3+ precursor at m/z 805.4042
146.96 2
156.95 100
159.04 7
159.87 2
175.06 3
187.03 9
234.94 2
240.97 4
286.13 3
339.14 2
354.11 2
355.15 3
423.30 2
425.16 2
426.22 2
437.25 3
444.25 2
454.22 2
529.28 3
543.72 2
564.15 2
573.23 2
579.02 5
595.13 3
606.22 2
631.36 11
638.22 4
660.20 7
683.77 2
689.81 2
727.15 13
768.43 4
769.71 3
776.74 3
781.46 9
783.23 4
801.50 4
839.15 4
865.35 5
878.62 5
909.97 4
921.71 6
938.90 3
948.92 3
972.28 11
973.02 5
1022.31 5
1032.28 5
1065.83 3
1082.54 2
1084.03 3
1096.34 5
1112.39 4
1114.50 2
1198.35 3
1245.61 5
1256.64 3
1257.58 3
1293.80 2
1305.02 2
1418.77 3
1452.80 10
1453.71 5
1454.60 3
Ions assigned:
- 146.96: y1
- 631.36: y6
- 768.43: y7
- 1256.64: y12
- 1452.80: y14
- 727.15: y14^2
- 972.28: y19^2
- 1114.50: y22^2
- 187.03: b2
- 286.13: b3
- 573.23: b6
- 660.20: b7
- 1084.03: b22^2
- 355.15: b4-H2O
- 454.22: b5-H2O
- 159.04: a2
- 1257.58: y12+i
- 1453.71: y14+i
ID: SVVSVTSSSQPVTCNVAHPATNTK
Assignment confidence: near certain, 99%
Next best: n/a
Elemental formula: C100H168N30O37S
Neutral mass: 2413.191 Da
Peptide ends: one end was not made by the enzyme
Stretches of unproven order: S1-V2, S4-V5, S8-Q10, P11-V12, T13-A17, P19-N22

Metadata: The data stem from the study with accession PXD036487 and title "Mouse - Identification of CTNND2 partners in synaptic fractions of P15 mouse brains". The sample analysed here came from Mus musculus. Brain subcellular fractionation gave CHAPS-solubilised synaptic membranes; co-IP used anti-CTNND2 or IgG cross-linked to protein G magnetic beads; on-bead trypsin/LysC digestion; C18 StageTip desalting; LC-MS/MS on an Orbitrap Fusion. Recorded for this sample: strain: Swiss; material: brain synaptic membrane fraction; time: postnatal day 15. The peptides result from digestion with trypsin. How were the spectra acquired? On Orbitrap Fusion, using HCD. The fragment scans are low resolution (about ±0.5 m/z).